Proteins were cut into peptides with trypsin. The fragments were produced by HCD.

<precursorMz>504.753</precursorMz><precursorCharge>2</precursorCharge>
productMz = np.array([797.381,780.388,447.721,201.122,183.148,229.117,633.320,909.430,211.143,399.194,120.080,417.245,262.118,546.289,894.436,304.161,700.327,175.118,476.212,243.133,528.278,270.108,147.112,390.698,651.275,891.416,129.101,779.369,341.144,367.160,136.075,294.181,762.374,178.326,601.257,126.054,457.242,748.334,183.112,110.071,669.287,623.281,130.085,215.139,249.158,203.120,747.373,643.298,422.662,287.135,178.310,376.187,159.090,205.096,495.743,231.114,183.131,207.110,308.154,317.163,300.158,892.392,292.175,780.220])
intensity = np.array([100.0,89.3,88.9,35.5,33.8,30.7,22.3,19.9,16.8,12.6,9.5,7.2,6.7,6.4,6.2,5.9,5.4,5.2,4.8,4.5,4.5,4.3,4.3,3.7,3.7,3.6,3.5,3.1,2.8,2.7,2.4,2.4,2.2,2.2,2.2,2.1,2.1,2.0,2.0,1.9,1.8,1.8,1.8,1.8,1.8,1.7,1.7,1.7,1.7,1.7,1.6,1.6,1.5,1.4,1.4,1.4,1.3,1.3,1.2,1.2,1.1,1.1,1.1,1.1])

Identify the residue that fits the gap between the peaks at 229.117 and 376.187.
They sit 147.070 apart, and that matches phenylalanine (F) (residue mass 147.068).

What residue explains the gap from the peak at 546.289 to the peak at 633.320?
Here the gap is 87.031, a match for serine (S) with its residue mass of 87.032.

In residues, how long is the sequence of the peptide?
Residue count: 8.

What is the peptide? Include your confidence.
* VEFSELER [99%]

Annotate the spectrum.
120.080 [immonium F] | 175.118 [y1] | 201.122 [a2] | 215.139 [int EL-28] | 229.117 [b2] | 243.133 [int EL] | 287.135 [y2-17] | 304.161 [y2] | 308.154 [y5-18^2] | 317.163 [y5^2] | 376.187 [b3] | 390.698 [y6^2] | 417.245 [y3] | 495.743 [precursor-18^2] | 528.278 [y4-18] | 546.289 [y4] | 633.320 [y5] | 762.374 [y6-18] | 780.388 [y6] | 891.416 [y7-18] | 892.392 [y7-17] | 909.430 [y7]

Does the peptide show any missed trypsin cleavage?
The peptide contains none.

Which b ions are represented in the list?
b2 and b3.

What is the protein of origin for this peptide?
DUF4110 domain-containing protein (AAT19DRAFT_11499, A0A2S9ZWY5, Rhodotorula toruloides), residues 245 to 252 (other genes whose proteins hold it: 3).